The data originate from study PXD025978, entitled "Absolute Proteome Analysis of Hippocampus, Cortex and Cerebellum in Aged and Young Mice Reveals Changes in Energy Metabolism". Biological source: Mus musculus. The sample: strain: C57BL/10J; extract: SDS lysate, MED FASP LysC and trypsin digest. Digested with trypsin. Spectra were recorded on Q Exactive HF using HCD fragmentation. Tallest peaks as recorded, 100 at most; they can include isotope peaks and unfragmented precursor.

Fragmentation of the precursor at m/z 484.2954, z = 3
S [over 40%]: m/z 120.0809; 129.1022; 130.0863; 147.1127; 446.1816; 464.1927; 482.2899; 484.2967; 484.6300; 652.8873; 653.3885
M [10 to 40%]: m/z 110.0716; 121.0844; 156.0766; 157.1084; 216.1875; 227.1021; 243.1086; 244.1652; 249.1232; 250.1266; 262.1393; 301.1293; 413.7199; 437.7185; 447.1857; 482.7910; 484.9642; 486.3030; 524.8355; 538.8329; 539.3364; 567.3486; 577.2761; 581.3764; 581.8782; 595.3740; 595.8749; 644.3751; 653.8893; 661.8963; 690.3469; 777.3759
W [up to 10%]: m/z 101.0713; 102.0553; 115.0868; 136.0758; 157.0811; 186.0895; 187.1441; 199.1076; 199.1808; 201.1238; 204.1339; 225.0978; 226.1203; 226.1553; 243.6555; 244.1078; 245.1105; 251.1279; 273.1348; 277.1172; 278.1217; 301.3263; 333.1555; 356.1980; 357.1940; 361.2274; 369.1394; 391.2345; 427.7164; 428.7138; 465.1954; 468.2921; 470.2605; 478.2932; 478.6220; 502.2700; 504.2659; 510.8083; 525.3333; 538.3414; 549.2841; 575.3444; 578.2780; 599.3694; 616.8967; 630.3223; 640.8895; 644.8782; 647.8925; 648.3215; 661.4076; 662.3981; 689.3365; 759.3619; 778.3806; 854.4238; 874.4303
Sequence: RPPTLRLEIIDK
Probability correct: 99%
PTMs: none; Explained intensity: 41%; Backbone bonds with an ion: 7 of 11; Protein match: Mitochondrial disaggregase (Clpb, Q60649); Residues: 644-655; Species: Mus musculus
Fragment assignments:
- parent^3, 484.2967
- b11^2, 652.8873
- parent^3 M+1, 484.6300
- y1, 147.1127
- b8^2, 482.2899
- b11^2 M+1, 653.3885
- y1-NH3, 130.0863
- y1-H2O, 129.1022
- b9^2, 538.8329
- b10^2, 595.3740
- int. PTLRL, 581.3764
- y2, 262.1393
- b8^2 M+1, 482.7910
- parent^3 M+2, 484.9642
- b9^2 M+1, 539.3364
- b11^2 M+2, 653.8893
- b10^2 M+1, 595.8749
- b11-NH3^2, 644.3751
- imm. E, 102.0553
- y11^2, 647.8925
- parent-NH3^3, 478.6220
- parent-H2O^3, 478.2932
- int. PTLR, 468.2921
- b11-NH3^2 M+1, 644.8782
- y10^2, 599.3694
- b6^2, 361.2274